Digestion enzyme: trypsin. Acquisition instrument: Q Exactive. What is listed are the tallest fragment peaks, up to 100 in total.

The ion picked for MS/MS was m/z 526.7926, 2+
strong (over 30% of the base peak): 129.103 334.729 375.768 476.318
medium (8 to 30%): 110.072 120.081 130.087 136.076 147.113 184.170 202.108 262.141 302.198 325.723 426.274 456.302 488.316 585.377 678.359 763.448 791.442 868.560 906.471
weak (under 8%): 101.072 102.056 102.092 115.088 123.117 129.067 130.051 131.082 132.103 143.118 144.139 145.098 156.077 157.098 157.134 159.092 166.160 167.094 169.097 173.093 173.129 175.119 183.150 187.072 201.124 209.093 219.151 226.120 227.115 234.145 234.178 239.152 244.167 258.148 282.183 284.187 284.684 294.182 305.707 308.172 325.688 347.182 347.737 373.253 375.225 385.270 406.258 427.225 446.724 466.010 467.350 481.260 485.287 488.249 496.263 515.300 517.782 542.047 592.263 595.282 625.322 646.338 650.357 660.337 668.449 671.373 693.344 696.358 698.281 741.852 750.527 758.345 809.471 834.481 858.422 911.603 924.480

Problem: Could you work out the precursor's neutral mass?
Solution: Applying (m/z − 1.00728) × 2 yields 1051.571 Da.

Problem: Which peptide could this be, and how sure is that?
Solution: SRLASYLDK (99%)

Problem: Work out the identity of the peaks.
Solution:
| m/z | ion |
|---|---|
| 147.113 | y1 +K |
| 262.141 | y2 +D |
| 375.225 | y3 +L |
| 625.322 | y5 +SY |
| 696.358 | y6 +A |
| 515.300 | b5 |
| 258.148 | b5^2 |
| 678.359 | b6 +Y |
| 791.442 | b7 +L |
| 906.471 | b8 +D |
| 129.103 | y1-H2O |
| 130.087 | y1-NH3 |
| 227.115 | b2-NH3 |
| 763.448 | a7 |
| 517.782 | p-H2O^2 |
| 136.076 | imm(Y) |

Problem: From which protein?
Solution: Keratin, type I cytoskeletal 9 (KRT9, P35527, Homo sapiens), residues 162 to 170.

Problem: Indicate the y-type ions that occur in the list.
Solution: y1, y2, y3, y5 and y6.